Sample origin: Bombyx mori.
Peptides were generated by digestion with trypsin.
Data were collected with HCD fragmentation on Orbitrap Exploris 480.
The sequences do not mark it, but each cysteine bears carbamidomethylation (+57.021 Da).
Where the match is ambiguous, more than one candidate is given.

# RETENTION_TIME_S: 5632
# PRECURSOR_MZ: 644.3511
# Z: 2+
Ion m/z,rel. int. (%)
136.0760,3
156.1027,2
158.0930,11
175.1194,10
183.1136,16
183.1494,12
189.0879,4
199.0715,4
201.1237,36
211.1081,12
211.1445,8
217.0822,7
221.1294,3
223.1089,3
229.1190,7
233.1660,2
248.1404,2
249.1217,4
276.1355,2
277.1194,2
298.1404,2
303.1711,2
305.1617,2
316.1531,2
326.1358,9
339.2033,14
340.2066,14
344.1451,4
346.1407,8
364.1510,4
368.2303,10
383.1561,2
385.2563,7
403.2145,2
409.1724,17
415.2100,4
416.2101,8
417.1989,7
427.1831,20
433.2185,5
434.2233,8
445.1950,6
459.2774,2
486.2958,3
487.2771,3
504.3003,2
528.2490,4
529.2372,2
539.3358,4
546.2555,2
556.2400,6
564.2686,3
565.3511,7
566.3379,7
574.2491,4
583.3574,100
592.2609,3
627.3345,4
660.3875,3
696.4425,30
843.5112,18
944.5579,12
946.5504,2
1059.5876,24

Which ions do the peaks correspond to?
158.0930 y1-NH3, 175.1194 y1, 183.1494 IP-CO internal, 189.0879 DT-CO internal, 199.0715 DT-H2O internal, 201.1237 a2, 211.1081 b2-H2O, 211.1445 IP internal, 217.0822 DT internal, 221.1294 TF-CO internal, 229.1190 b2, 249.1217 TF internal, 316.1531 a3, 326.1358 b3-H2O, 344.1451 b3, 346.1407 DTF-H2O internal, 364.1510 DTF internal, 368.2303 y3-NH3, 385.2563 y3, 417.1989 a4, 427.1831 b4-H2O, 445.1950 b4, 564.2686 a5, 565.3511 y5-H2O, 574.2491 b5-H2O, 583.3574 y5, 592.2609 b5, 696.4425 y6, 843.5112 y7, 944.5579 y8, 1059.5876 y9

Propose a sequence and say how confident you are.
EVDTFIPTPIR
Confidence: 0.99
Could also be: none found

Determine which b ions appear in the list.
b2, b3, b4 and b5.

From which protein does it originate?
Elongation factor Tu (692807, Q2F6A6), residues 243 to 253.